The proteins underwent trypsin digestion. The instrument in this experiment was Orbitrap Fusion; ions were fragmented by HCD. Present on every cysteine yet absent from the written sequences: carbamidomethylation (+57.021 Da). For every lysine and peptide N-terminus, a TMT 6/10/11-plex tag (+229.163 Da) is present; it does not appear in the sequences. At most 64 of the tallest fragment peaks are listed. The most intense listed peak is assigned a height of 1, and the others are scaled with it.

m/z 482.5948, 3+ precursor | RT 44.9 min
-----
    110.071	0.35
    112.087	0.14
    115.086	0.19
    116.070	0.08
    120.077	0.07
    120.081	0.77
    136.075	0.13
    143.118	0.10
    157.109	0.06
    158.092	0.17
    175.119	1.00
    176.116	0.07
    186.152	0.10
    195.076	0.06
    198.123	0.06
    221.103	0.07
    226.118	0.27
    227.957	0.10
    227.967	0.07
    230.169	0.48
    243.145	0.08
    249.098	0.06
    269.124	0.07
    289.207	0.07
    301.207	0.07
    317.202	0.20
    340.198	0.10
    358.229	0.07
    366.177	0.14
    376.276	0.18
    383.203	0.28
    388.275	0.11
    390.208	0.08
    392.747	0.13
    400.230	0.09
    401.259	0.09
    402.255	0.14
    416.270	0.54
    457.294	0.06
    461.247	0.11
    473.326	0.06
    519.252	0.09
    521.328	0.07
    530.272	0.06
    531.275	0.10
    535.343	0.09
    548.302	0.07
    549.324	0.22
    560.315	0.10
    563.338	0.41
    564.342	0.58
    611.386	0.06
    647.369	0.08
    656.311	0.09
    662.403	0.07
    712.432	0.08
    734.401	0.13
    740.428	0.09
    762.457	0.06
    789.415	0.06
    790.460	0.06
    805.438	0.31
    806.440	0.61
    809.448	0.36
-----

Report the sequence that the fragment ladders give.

The uncharged mass of the precursor at m/z 482.5948 (3+) is 1444.763 Da.

The y ions, taken from the C-terminus, build up from water plus a proton (19.018):
y1 175.119: +156.101 = R
y3 390.208: +215.089 = maybe N + T, or Q + S; order not shown
y4 519.252: +129.044 = E
y5 656.311: +137.059 = H
From the final y ion to the full peptide (MH+): 789.46 = an unread stretch

From the N-terminus, the b series, with one proton (1.007) as its origin:
b1 301.207: +300.200 = A with the terminal +229.16
b2 402.255: +101.048 = T
b3 549.324: +147.069 = F
b4 662.403: +113.079 = L/I
b5 790.460: +128.057 = Q

These steps get as far as ATFLQHE[gap 215.089]R, leaving the gaps open. L stands for leucine or isoleucine, which have the same mass.

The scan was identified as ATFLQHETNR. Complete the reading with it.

TN accounts for the 215.089 gap (calc. 215.091).
Calculated mass 1444.763 Da; observed 1444.763 Da.

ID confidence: 0.99
Marked peaks:
| m/z | ion |
|---|---|
| 175.119 | y1+ |
| 120.081 | immonium F |
| 230.169 | tag ion |
| 110.071 | immonium H |
| 549.324 | b3+ |
| 158.092 | y1-NH3+ |
| 112.087 | immonium R-NH3 |
| 402.255 | b2+ |
| 519.252 | y4+ |
| 656.311 | y5+ |
| 390.208 | y3+ |
| 662.403 | b4+ |
| 521.328 | a3+ |
| 301.207 | b1+ |
| 790.460 | b5+ |
| 157.109 | y1-H2O+ |